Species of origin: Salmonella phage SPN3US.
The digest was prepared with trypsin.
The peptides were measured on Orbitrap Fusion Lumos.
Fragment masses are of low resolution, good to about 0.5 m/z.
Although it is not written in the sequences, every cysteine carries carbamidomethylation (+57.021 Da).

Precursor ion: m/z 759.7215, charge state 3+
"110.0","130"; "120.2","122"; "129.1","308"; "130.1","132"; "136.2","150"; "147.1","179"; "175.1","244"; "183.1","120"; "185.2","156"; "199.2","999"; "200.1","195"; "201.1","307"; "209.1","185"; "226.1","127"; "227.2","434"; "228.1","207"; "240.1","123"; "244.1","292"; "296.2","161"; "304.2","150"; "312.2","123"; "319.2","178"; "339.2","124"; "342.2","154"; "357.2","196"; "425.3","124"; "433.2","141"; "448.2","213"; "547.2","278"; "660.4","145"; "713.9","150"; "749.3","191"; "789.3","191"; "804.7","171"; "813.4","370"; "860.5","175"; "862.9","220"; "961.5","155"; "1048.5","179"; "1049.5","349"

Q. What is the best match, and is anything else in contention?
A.
- (pyro)-QLAEQVQAGVLRPDQIDEER, very strong, 98%

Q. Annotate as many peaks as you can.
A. y1 (175.1), b3 (296.2), y2 (304.2), b4 (425.3), y3 (433.2), y12(2+) (713.9), y13(2+) (749.3), y6 (789.3), y14(2+) (813.4), y15(2+) (862.9)

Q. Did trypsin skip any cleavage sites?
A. No.

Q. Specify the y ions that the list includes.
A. y1, y2, y3, y6, y12, y13, y14 and y15.